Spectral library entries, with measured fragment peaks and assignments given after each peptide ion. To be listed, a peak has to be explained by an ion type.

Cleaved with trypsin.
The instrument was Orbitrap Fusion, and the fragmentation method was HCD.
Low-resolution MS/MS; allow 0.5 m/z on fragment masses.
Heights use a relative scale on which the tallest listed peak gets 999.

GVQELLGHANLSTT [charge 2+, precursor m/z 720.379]
120.1	598	y1
129.2	999	a2
221.2	505	y2
285.3	484	b3
527.4	382	b5
606.5	483	y6
640.4	427	b6
711.7	372	precursor-H2O^2
800.5	450	y8
834.5	427	b8
905.5	384	b9
913.6	358	y9
1019.6	931	b10
1020.6	503	b10+i
1132.7	645	b11
1133.7	365	b11+i
P(correct): 0.99